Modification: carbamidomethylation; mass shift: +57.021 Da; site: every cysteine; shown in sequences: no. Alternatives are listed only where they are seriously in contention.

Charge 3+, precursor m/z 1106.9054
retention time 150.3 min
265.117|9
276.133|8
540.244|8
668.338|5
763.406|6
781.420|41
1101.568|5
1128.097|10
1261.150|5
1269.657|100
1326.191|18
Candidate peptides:
1) TYFQKLPADGSTATDVSHSTIRDHFVLLAK: 0.60
Neutral mass: 3317.694 Da
Fragment assignments: 265.117: b2, 276.133: internal FQ, 540.244: b4, 668.338: b5, 763.406: b6-18, 781.420: b6, 1128.097: y21(2+), 1261.150: y24-17(2+), 1269.657: y24(2+), 1326.191: y25(2+)

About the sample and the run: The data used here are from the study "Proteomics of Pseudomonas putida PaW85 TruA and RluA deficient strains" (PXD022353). Taxonomy: Pseudomonas putida KT2440. Recorded for this sample: strain: PaW85 (KT2440 isogenic); material: whole cells; genotype: rluA deletion; medium: M9 glucose + casamino acids; time: mid-log phase. The peptides come from proteins digested with trypsin. The spectra were recorded on LTQ Orbitrap XL.